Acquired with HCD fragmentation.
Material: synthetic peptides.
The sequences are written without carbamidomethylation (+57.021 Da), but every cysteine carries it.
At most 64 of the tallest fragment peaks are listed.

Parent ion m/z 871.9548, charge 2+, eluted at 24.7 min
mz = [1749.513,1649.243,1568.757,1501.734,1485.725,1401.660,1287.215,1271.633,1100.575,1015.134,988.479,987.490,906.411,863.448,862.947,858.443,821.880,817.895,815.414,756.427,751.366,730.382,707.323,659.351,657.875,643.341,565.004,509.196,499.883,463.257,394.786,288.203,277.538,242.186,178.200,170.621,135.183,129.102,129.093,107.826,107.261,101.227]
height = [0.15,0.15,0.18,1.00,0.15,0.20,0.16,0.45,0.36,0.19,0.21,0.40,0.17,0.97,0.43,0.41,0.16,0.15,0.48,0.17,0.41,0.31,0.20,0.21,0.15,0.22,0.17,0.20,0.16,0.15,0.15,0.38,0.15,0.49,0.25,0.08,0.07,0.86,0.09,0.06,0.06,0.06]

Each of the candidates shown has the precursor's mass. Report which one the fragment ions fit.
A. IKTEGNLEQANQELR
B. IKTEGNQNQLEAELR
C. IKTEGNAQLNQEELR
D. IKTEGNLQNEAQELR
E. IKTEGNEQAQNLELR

It is A, IKTEGNLEQANQELR. Match counts for b and y ions: 13 for A, 8 for B, 8 for C, 10 for D and 8 for E.

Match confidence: 0.99
Labelled peaks: y13 = 1501.734, parent-NH3^2 = 863.448, b2 = 242.186, y14^2 = 815.414, y11 = 1271.633, parent-H2O^2 = 862.947, y7 = 858.443, y13^2 = 751.366, y8 = 987.490, y2 = 288.203, y9 = 1100.575, y6 = 730.382, b6 = 643.341, y5 = 659.351, b7 = 756.427